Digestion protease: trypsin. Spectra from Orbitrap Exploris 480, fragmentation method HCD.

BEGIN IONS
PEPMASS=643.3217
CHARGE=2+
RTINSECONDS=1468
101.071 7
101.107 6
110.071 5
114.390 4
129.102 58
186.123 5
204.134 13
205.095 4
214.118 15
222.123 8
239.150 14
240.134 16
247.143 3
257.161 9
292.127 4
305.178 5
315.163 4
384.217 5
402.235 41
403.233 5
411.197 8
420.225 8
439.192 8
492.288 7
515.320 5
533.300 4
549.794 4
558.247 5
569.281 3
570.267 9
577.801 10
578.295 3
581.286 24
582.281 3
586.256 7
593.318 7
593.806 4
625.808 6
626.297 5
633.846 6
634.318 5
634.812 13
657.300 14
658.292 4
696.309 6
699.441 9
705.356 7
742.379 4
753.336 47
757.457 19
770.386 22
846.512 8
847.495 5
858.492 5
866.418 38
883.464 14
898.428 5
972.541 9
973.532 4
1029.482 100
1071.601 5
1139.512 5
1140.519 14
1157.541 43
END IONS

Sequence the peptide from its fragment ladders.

The precursor is at m/z 643.3217, its charge is 2+, and its neutral mass is 1284.629 Da.

y series, C-terminal residue first, counted from water plus a proton (19.018):
y(n) 581.286: +562.268 = a gap (residues unknown)
y(n) 696.309: +115.023 = D
y(n) 753.336: +57.027 = G
y(n) 866.418: +113.082 = L/I
y(n) 1029.482: +163.064 = Y
y(n) 1157.541: +128.059 = Q
From the last y ion to the intact peptide (MH+): 128.10 = K

With a proton (1.007) as the starting point, the b ladder from the N-terminus reads:
b2 257.161: +256.154 = a gap that may be K + Q (this step gives no order)
b3 420.225: +163.064 = Y
b(n) 705.356: +285.131 = a gap that may be E + R, or V + W (this step gives no order)
Going from the last b ion to the whole peptide (MH+ minus water): 562.27 = a gap (residues unknown)

Partial sequence: KQYLGD[562.268]. Each L may be isoleucine.

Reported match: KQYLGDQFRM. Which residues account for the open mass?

The gap of 562.268 is QFRM, calculated 562.269.
Calculated mass 1284.628 Da; observed 1284.629 Da.

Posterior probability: 99%
Fragment annotation: 101.07 = Imm-Q; 101.11 = a1+; 239.15 = b2-H2O+; 240.13 = b2-NH3+; 257.16 = b2+; 292.13 = int(QY); 420.23 = b3+; 570.27 = y9-H2O++; 581.29 = y4+; 634.32 = p-H2O++; 634.81 = p-NH3++; 696.31 = y5+; 705.36 = b6+; 753.34 = y6+; 866.42 = y7+; 1029.48 = y8+; 1140.52 = y9-NH3+; 1157.54 = y9+
Looks chimeric with: VSDHFAIIPTGK/2 at m/z 642.85, with 204.13 = y2+; 402.24 = y4+; 439.19 = b4+; 515.32 = y5+; 657.30 = b6+; 699.44 = y7+; 770.39 = b7+; 846.51 = y8+; 883.46 = b8+